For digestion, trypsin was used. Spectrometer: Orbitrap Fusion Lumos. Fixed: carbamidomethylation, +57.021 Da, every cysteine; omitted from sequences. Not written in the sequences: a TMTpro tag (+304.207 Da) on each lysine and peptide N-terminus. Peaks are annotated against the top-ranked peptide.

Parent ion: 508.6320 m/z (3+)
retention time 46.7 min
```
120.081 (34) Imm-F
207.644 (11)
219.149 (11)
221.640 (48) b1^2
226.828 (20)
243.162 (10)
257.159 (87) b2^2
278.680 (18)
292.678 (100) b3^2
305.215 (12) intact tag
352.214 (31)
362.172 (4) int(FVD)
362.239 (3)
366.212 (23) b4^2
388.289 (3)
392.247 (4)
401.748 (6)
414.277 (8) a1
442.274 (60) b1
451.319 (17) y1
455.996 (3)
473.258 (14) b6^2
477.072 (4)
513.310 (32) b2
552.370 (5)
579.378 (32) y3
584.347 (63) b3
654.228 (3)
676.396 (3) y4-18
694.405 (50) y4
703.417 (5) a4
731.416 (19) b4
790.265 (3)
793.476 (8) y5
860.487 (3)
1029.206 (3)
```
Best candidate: HAAFVDAGK
Confidence in the match: near certain
Not ruled out: none
Modified residues: only the fixed ones
Theoretical neutral mass: 1522.8753 Da
Mass error: -0.7 ppm
Matched intensity: 81%
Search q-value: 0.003
Residues the ladder does not order: A7-G8